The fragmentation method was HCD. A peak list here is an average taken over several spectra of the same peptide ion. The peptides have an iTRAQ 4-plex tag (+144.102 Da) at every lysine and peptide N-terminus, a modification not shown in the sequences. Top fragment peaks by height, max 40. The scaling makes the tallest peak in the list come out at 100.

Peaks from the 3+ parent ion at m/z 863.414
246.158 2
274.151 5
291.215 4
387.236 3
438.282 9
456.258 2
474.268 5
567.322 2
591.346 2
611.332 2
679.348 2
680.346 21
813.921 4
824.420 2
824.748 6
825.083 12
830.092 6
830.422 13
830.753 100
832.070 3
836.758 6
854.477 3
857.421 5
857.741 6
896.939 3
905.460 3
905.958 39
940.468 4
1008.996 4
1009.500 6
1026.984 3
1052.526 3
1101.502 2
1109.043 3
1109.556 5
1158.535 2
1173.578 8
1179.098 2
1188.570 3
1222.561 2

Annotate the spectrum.
  246.158 a(1)
  274.151 b(1)
  291.215 y(1)
  387.236 b(2)
  438.282 y(2)
  456.258 b(3)-H2O
  474.268 b(3)
  567.322 y(3)
  611.332 b(4)
  680.346 b(5)-H3PO4
  830.753 precursor-H3PO4 3+
  854.477 y(6)
  857.741 precursor-NH3 3+
  905.958 y(14) 2+
  940.468 y(15)-H3PO4 2+
  1008.996 y(16)-H3PO4 2+
  1009.500 y(16)-H3PO4 2+ isotope
  1026.984 b(17)-H3PO4 2+
  1101.502 y(17) 2+

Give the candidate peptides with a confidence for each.
ELSHS(+79.97)PPRENSFESSLEFK
Match confidence: 0.98